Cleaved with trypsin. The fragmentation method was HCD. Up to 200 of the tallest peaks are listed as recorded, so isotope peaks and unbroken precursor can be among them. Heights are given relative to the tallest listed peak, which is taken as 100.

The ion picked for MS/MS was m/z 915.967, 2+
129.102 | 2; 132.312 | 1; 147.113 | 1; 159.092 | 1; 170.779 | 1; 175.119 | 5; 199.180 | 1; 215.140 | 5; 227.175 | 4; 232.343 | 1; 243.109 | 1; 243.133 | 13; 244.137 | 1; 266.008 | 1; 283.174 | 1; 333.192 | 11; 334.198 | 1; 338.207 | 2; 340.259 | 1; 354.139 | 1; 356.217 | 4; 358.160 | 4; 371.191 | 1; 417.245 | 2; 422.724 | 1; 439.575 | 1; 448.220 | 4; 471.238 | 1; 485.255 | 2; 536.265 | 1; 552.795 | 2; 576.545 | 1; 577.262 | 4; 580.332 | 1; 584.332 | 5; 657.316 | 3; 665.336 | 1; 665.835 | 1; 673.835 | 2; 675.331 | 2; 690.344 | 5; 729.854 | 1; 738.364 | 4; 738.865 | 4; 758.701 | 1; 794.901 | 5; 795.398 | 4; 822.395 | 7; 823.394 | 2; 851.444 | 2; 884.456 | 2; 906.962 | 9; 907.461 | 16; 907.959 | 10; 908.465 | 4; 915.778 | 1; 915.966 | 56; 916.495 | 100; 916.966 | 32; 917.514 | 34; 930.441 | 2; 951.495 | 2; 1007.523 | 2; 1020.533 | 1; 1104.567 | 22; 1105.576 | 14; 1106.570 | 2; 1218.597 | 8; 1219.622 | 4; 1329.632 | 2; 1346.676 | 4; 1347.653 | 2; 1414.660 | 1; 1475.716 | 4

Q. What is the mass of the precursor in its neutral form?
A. Mass (neutral) 1829.919 Da, computed as (m/z − 1.00728) × 2.

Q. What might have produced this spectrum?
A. ELLEQNPGKFEELER - 99%

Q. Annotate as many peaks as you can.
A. 175.119 y1+; 199.180 LL-CO internal; 215.140 a2+; 227.175 LL internal; 243.109 QN internal; 243.133 b2+; 244.137 b2+ isotope; 283.174 PGK internal; 333.192 GKF internal; 334.198 GKF internal isotope; 338.207 b3-H2O+; 356.217 b3+; 371.191 LEQ internal; 417.245 y3+; 485.255 b4+; 552.795 y9++; 657.316 y5-H2O+; 665.336 y11-NH3++; 665.835 y11-NH3++ isotope; 673.835 y11++; 675.331 y5+; 729.854 y12-NH3++; 738.364 y12++; 738.865 y12++ isotope; 794.901 y13++; 795.398 y13++ isotope; 822.395 y6+; 823.394 y6+ isotope; 851.444 y14++; 906.962 prec-H2O++; 907.461 prec-NH3++; 907.959 prec-NH3++ isotope; 908.465 prec-NH3++ 2nd isotope; 915.966 prec++; 1007.523 y8+; 1104.567 y9+; 1105.576 y9+ isotope; 1106.570 y9+ 2nd isotope; 1218.597 y10+; 1329.632 y11-NH3+; 1346.676 y11+; 1414.660 b12+; 1475.716 y12+

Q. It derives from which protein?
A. TBC1 domain family member 10B (TBC1D10B, Q4KMP7), residues 378 to 392.

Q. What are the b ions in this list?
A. b2, b3, b4 and b12.

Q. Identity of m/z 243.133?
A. m/z 243.133 is due to b2+, that is, the first 2 residues (EL), charge 1+.

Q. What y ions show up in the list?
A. y1, y3, y5, y6, y8, y9, y10, y11, y12, y13 and y14.